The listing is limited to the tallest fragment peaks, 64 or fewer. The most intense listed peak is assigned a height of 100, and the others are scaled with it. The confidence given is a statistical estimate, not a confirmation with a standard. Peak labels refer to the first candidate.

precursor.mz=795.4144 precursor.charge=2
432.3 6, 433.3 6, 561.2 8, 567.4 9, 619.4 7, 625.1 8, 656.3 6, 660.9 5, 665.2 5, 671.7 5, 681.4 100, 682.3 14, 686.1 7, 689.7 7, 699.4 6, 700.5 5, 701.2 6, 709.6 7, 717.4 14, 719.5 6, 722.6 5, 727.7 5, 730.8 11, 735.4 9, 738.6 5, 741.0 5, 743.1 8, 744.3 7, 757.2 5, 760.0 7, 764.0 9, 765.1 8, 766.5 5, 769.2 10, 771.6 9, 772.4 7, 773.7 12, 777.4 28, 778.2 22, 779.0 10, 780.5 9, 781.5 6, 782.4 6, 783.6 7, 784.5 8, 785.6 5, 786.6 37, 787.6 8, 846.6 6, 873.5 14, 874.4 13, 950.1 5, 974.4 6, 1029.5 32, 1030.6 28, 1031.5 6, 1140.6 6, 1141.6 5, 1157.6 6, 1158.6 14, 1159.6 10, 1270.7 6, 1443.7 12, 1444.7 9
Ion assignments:
432.3 → y4+
873.5 → y8+
1029.5 → y10+ +GV
1157.6 → y11+ +Q
1270.7 → y12+ +L
709.6 → y13++ +M(ox)
760.0 → y14++ +T
433.3 → b4+
561.2 → b5+ +Q
717.4 → b7+ +GV
974.4 → b9+ +EQ
1158.6 → b11+ +LA
1443.7 → b14+ +DAV
699.4 → b7-H2O+
786.6 → parent-H2O++
1159.6 → b11+ isotope
1444.7 → b14+ isotope
Top hit: ATM(ox)LQGVEQLADAVK
Estimated confidence: 0.99
Formula: C67H116N18O24S | Monoisotopic mass: 1588.8131 Da | Backbone bonds with an ion: 9 of 14 | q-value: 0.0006 | Neutral mass: 1588.814 Da

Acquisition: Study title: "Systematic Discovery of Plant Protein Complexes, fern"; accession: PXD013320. The sample analysed here came from Ceratopteris richardii. Protein cleavage by trypsin. The instrument was Orbitrap Fusion. Low-resolution MS/MS; allow 0.5 m/z on fragment masses.